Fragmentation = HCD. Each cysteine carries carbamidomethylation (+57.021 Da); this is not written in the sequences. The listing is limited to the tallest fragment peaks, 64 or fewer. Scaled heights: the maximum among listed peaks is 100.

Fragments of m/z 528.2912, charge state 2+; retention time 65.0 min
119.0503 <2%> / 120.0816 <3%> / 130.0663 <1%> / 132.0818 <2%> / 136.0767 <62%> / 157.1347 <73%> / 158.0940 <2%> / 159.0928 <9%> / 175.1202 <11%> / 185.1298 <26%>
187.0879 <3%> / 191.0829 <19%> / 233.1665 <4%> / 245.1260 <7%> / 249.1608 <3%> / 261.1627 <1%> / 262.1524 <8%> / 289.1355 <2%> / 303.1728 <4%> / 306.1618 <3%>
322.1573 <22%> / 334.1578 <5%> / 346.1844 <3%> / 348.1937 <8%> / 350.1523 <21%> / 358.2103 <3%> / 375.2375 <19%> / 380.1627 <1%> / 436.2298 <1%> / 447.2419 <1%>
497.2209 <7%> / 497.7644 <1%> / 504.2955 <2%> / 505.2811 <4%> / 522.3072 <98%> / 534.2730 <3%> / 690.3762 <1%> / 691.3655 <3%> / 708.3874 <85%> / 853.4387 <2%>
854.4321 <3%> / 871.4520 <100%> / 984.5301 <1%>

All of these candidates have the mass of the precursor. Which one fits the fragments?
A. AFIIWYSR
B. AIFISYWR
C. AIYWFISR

C.

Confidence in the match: high, 99%
Fragment ions: y1 175.1202 | y2 262.1524 | y3 375.2375 | y4 522.3072 | y5 708.3874 | y6 871.4520 | y6^2 436.2298 | y7 984.5301 | b2 185.1298 | b3 348.1937 | b4 534.2730 | y1-NH3 158.0940 | y2-NH3 245.1260 | y3-NH3 358.2103 | y4-H2O 504.2955 | y4-NH3 505.2811 | y5-H2O 690.3762 | y5-NH3 691.3655 | y5-NH3^2 346.1844 | y6-H2O 853.4387 | y6-NH3 854.4321 | a2 157.1347 | int FI-CO 233.1665 | int FI 261.1627 | int WF-CO 306.1618 | int YW-CO 322.1573 | int WF 334.1578 | int YW 350.1523 | int WFI 447.2419 | int YWF 497.2209 | immonium F 120.0816 | immonium Y 136.0767 | immonium W 159.0928